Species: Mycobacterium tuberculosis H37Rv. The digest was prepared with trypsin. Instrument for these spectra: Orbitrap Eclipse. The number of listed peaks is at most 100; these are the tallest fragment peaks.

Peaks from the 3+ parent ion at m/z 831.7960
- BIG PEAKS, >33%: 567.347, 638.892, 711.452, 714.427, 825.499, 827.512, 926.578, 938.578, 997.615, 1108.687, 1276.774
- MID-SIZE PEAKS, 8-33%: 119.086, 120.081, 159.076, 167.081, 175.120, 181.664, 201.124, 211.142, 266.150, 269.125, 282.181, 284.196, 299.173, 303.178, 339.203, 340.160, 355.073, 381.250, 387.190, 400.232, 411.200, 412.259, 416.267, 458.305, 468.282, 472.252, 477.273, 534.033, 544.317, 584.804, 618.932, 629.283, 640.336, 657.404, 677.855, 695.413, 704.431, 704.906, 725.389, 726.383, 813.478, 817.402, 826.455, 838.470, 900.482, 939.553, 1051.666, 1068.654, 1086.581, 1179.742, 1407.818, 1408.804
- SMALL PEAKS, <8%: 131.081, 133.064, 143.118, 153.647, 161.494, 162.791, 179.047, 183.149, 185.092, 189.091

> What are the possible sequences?
VSPLAVQMIM(ox)PNGAAAVIGLQLGAR (confidence 0.95)

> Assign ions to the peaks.
int SP-H2O (167.081); y1 (175.120); int SP (185.092); b3-H2O (266.150); int PNG (269.125); int PLA (282.181); int LAV (284.196); int AVQ (299.173); y3 (303.178); int PNGA (340.160); int PLAV (381.250); int PNGAA (411.200); int LAVQ (412.259); y4 (416.267); b5 (468.282); y5 (544.317); b6 (567.347); y6 (657.404); b7 (695.413); y7 (714.427); b8 (826.455); y8 (827.512); y9 (926.578); y10 (997.615); y11 (1068.654); b10 (1086.581); y15 (1407.818)
Further peaks fit a co-eluting peptide: SALDPAGILNPGVLLGR/2 at m/z 831.98, with b2 (159.076); b4 (387.190); y7 (711.452); b8 (725.389); y8 (825.499); b9 (838.470); y9 (938.578); y10 (1051.666); y11 (1108.687); y13 (1276.774)